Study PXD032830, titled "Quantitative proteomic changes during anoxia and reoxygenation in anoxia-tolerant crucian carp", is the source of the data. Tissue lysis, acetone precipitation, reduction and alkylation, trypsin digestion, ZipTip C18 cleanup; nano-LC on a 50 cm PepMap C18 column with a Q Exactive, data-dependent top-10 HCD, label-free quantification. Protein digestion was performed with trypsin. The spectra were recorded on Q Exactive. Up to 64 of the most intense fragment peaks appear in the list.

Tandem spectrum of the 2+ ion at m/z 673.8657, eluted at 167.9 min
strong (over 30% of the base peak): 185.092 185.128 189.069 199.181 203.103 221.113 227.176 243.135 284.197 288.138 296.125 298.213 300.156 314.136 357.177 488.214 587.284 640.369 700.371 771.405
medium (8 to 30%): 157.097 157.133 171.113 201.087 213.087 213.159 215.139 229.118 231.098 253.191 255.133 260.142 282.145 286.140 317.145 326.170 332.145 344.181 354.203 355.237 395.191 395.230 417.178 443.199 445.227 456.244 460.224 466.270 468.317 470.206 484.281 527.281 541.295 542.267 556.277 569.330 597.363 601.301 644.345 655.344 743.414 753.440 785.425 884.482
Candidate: MGVEAVLALLETT
Estimated probability: 99%
Mods: none
Elemental formula: C59H103N13O20S
Error: +0.4 ppm
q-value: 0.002
Termini: one end was not made by the enzyme
Peak labels:
189.069,b2+
203.103,y2-H2O+
221.113,y2+
260.142,a3+
282.145,VEA-H2O internal
284.197,AVL internal
286.140,GVE internal
288.138,b3+
298.213,LAL internal
300.156,VEA internal
326.170,LET-H2O internal
332.145,y3-H2O+
344.181,LET internal
357.177,GVEA internal
417.178,b4+
445.227,y4-H2O+
460.224,a5+
470.206,b5-H2O+
488.214,b5+
587.284,b6+
700.371,b7+
743.414,a8+
771.405,b8+
884.482,b9+